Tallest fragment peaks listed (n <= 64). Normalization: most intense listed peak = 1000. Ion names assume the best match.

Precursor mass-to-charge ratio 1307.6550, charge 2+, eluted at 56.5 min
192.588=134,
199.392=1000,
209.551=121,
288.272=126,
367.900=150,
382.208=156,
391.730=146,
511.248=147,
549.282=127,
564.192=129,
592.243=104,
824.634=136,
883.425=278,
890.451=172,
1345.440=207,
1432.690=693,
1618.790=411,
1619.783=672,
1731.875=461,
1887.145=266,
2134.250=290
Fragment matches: 382.208 (int(PVGQ)), 511.248 (int(PVGQE)), 549.282 (y4), 883.425 (b8), 890.451 (y8), 1432.690 (y13), 1618.790 (y15), 1619.783 (y15 iso1), 1731.875 (y16)
Likeliest peptide: IPVGQEC[Carbamidomethyl]VISVNTQQAGVGQLTC[Carbamidomethyl]R, probability 60% or something else, probability 40%
Observed mass: 2613.295 Da

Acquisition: The sample comes from Schistosoma mansoni. The protease here was trypsin. MS/MS acquired on Q Exactive HF.